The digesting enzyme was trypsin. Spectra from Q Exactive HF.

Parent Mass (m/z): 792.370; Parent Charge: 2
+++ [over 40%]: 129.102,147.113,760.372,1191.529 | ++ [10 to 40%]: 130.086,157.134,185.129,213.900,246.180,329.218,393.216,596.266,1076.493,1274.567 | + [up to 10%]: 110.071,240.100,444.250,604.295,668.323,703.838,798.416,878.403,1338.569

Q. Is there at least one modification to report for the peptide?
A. Yes, namely oxidation on M11.

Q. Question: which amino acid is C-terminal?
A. Lysine, written K.

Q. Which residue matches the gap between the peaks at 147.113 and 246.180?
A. Between the peaks lies a gap of 99.067, matching valine (V), for which the residue mass is 99.068.

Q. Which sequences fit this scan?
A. LAEQAERYDDM[Oxidation]VK
Reliability: 99%

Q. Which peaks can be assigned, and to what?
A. 129.102: y1-H2O+; 130.086: y1-NH3+; 147.113: y1+; 157.134: a2+; 185.129: b2+; 246.180: y2+; 329.218: y3-CH4SO+; 393.216: y3+; 596.266: b10++; 760.372: parent-CH4SO++; 798.416: b7+; 1076.493: b9+; 1191.529: b10+; 1274.567: b11-CH4SO+; 1338.569: b11+

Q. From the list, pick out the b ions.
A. b2, b7, b9, b10 and b11.

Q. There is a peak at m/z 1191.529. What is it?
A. The m/z 1191.529 peak is b10+, meaning the first 10 residues (LAEQAERYDD), charge 1+.

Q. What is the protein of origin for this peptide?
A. 14-3-3 protein epsilon (DPMN_015443, A0A9D4S663), residues 13 to 25.